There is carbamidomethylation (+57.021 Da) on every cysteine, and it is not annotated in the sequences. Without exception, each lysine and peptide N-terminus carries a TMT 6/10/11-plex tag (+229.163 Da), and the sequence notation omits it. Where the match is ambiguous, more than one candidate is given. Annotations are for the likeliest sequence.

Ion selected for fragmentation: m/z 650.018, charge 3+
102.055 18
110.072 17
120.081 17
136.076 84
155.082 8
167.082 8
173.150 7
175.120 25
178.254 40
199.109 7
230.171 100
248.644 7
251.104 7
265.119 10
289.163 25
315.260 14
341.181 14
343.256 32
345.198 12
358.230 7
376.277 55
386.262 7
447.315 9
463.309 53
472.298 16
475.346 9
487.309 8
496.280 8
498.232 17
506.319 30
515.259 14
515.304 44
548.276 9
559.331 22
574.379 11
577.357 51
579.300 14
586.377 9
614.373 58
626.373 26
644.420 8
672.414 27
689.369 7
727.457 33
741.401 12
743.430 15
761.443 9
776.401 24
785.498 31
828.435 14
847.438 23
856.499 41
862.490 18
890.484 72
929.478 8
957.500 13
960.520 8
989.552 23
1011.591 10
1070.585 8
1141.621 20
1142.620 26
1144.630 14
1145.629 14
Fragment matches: cleaved tag = 230.171; Y immonium = 136.076; b4 = 614.373; y1 = 376.277; y2 = 463.309; b3 = 515.304; b6 = 856.499; b5 = 727.457; y3 = 626.373; E immonium = 102.055; y5 = 828.435; y4 = 741.401; a4 = 586.377; y6 = 929.478; a3 = 487.309; b2 = 386.262
Sequence: GVEVIEYTSDYSK, secure
PTMs: only the fixed ones
Molecular formula: C82[13C]8H140N16[15N]2O29
Monoisotopic mass: 1947.0243 Da
Intensity explained: 41%
Taxon: Desulfitobacterium hafniense
Observed mass: 1947.032 Da
Order not fixed by the main ion series: G1-V2

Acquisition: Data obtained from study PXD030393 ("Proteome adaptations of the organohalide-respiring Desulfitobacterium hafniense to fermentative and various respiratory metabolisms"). Derived from Desulfitobacterium hafniense DCB-2. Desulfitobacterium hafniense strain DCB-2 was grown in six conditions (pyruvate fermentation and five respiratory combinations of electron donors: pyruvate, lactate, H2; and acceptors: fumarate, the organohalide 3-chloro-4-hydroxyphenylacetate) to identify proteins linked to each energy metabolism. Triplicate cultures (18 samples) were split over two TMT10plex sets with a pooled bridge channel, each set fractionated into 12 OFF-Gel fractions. Experimental condition: strain: DCB-2; material: cells; extract: OFF-Gel peptide fraction; fraction: 01. Protein cleavage by trypsin. The peptide ions were fragmented by HCD; the mass spectrometer was Orbitrap Fusion Lumos.